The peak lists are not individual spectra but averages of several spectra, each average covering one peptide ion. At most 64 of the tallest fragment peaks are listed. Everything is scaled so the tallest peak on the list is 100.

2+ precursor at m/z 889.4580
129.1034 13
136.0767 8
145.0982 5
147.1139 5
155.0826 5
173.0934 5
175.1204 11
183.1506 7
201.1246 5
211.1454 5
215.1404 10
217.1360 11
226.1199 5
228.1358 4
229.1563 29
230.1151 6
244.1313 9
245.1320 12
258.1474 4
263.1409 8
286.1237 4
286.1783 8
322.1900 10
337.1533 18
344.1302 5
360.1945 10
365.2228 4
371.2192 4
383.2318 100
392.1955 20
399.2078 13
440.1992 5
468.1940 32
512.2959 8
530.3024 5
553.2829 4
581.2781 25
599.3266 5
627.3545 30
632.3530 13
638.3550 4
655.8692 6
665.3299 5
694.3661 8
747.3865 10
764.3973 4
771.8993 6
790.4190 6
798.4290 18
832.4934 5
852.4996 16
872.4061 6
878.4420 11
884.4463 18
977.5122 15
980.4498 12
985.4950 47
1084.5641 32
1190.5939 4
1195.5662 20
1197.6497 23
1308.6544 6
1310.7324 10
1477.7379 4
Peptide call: Q[Gln->pyro-Glu]APGMLLVTHDMGVVAR
Estimated confidence: 99%
Modifications: cyclisation to pyroglutamate on Q1 | Theoretical neutral mass: 1776.9015 Da | Source protein: Nickel import ATP-binding protein NikD (nikD, P33593) | Residues: 190-206
Peak annotations:
y9: 985.4950
b5: 468.1940
y10: 1084.5641
b6: 581.2781
y11: 1197.6497
y15^2: 798.4290
b4: 337.1533
y8: 884.4463
y6: 632.3530
PGML internal: 399.2078
y1: 175.1204
y7: 747.3865
y12: 1310.7324
b7: 694.3661
PGMLL internal: 512.2959
y12^2: 655.8692
APG internal: 226.1199
y11^2: 599.3266
a2: 155.0826
a5: 440.1992
a6: 553.2829
PGM internal: 286.1237

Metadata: Source species: Escherichia coli. Fragmentation mode: HCD.